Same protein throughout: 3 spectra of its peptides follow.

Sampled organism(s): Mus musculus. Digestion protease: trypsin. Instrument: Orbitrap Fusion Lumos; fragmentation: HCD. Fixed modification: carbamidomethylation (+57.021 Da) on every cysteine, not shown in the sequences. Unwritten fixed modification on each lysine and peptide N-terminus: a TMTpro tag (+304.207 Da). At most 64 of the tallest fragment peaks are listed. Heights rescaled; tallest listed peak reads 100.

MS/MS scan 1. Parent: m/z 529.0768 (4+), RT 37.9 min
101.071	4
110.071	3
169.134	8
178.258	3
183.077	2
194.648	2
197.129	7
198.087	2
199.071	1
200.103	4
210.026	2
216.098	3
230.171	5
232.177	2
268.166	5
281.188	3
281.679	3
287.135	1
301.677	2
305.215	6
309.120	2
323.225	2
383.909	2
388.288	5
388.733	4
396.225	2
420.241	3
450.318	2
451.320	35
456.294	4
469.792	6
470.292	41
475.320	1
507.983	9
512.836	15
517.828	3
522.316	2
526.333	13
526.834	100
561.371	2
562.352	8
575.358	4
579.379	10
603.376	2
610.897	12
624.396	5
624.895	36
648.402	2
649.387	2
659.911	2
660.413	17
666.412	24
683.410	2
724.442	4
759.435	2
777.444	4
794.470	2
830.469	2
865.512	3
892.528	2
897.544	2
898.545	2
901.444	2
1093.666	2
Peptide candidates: {"DSKLPVAQSQK": "99%"}
Assignments:
526.83: b4^2
470.29: b3^2
624.90: b6^2
451.32: y1
666.41: y3
660.41: b7^2
579.38: y2
562.35: y2-NH3
169.13: int PV-CO
197.13: int PV
305.22: whole tag
268.17: int PVA
575.36: b5^2
200.10: int AQ
777.44: y4-NH3
388.73: y4-H2O^2
724.44: b8^2
101.07: imm(Q)
216.10: int QS
517.83: b4-H2O^2
420.24: b1
865.51: y5
281.68: y2-NH3^2
794.47: y4
198.09: int QS-H2O
396.23: int PVAQ
561.37: y2-H2O
648.40: y3-H2O
522.32: y7-H2O^2
649.39: y3-NH3
287.14: int AQS

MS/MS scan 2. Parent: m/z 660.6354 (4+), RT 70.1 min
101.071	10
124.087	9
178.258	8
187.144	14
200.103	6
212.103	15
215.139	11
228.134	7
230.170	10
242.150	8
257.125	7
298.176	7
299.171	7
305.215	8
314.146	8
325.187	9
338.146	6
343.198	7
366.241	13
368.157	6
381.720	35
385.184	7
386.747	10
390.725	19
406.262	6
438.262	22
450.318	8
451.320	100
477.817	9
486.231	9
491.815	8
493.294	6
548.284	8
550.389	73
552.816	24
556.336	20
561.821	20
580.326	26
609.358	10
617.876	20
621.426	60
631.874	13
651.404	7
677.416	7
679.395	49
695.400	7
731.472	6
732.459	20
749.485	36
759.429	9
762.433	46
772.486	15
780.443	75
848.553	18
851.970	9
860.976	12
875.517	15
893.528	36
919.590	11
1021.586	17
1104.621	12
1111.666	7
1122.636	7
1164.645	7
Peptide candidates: {"TSSVTLQTITAQNAAVQAVK": "99%"}
Assignments:
451.32: y1
780.44: b5
550.39: y2
621.43: y3
679.40: b4
762.43: b5-H2O
893.53: b6
749.49: y4
580.33: b3
732.46: y4-NH3
848.55: y5
1021.59: b7
875.52: b6-H2O
187.14: int TL-CO
1104.62: b8-H2O
919.59: y6
215.14: int TL
101.07: imm(Q)
325.19: int TLQ-H2O
242.15: int LQ
305.22: whole tag
314.15: int AQN
343.20: int TLQ
385.18: int AQNA
299.17: int AVQ
228.13: int VQ
257.13: int NAA
651.40: a4
1122.64: b8
200.10: int AQ
731.47: y4-H2O
493.29: b2
406.26: b1

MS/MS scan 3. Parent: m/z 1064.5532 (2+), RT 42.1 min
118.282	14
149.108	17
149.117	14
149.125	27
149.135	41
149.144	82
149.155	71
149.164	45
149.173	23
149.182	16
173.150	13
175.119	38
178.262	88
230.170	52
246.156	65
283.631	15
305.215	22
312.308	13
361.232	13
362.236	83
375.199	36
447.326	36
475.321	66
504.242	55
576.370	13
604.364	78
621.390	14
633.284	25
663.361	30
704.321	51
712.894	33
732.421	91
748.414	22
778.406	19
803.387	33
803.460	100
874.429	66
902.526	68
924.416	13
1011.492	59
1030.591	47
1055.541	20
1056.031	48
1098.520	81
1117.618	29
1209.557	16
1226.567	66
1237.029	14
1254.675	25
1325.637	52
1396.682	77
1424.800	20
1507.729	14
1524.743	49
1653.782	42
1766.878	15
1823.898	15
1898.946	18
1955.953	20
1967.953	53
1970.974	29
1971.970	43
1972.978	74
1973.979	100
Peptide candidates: {"GIEQAVQSHAVAEEEAR": "99%"}
Assignments:
803.46: b5
732.42: b4
362.24: b1
1098.52: y10
604.36: b3
1396.68: y13
902.53: b6
475.32: b2
874.43: y8
1226.57: y11
246.16: y2
1011.49: y9
504.24: y4
1325.64: y12
704.32: y6
1524.74: y14
1056.03: precursor-NH3^2
1030.59: b7
1653.78: y15
175.12: y1
375.20: y3
447.33: a2
712.89: b11^2
803.39: y7
663.36: b10^2
1117.62: b8
633.28: y5
1254.68: b9
305.22: whole tag
748.41: b12^2
1055.54: precursor-H2O^2
1209.56: y11-NH3
1766.88: y16
576.37: a3

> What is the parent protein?
MICOS complex subunit Mic60 (Immt, Q8CAQ8).

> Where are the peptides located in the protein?
DSKLPVAQSQK (120-130), TSSVTLQTITAQNAAVQAVK (230-249), GIEQAVQSHAVAEEEAR (547-563).

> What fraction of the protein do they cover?
Covered: 48 of 757 residues = 6%.